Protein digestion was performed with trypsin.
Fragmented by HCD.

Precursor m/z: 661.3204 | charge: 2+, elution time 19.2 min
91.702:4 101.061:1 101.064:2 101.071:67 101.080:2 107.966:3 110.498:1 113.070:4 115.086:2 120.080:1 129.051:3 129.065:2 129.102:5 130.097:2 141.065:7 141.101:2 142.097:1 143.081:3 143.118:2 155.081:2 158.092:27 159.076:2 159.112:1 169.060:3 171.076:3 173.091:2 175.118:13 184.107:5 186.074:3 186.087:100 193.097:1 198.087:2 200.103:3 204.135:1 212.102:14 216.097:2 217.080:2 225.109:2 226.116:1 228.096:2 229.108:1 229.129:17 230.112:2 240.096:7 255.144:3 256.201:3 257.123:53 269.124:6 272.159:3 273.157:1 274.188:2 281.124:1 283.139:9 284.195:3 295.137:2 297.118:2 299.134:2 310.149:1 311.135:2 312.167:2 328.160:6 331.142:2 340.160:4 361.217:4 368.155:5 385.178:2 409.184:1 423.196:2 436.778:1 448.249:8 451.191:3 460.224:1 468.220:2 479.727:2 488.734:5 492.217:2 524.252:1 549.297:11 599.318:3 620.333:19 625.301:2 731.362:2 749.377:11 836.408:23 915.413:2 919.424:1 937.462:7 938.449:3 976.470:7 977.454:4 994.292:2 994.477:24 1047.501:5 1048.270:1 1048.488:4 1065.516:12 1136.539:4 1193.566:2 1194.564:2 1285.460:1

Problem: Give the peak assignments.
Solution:
| m/z | ion |
|---|---|
| 186.09 | b2 |
| 101.07 | a1 |
| 257.12 | b3 |
| 158.09 | a2 |
| 994.48 | y10 |
| 836.41 | y8 |
| 620.33 | y6 |
| 229.13 | a3 |
| 212.10 | int AGT-H2O |
| 175.12 | y1 |
| 1065.52 | y11 |
| 749.38 | y7 |
| 549.30 | y5 |
| 448.25 | y4 |
| 976.47 | y10-H2O |
| 937.46 | y9 |
| 141.07 | int GT-H2O |
| 328.16 | b4 |
| 1047.50 | y11-H2O |
| 488.73 | y10-H2O++ |
| 1136.54 | y12 |
| 977.45 | y10-NH3 |
| 1048.49 | y11-NH3 |
| 361.22 | y3 |
| 143.08 | int AA |
| 200.10 | int GAA |
| 274.19 | y2 |
| 173.09 | int AT |
| 1194.56 | y13 13C |
| 115.09 | int AA-CO |
| 155.08 | int AT-H2O |
| 129.07 | b1 |
| 230.11 | int AGT |
| 1193.57 | y13 |
| 159.08 | int GT |
| 468.22 | b6-H2O |
| 385.18 | b5 |
| 217.08 | int SE |
| 731.36 | y7-H2O |
| 524.25 | y11-H2O++ |
| 310.15 | b4-H2O |
| 460.22 | y9-H2O++ |

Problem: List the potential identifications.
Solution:
- [Carbamidomethyl]-AGAAGTSEATSSVR [highly likely, 85%]

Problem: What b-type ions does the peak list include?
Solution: b1, b2, b3, b4 and b5.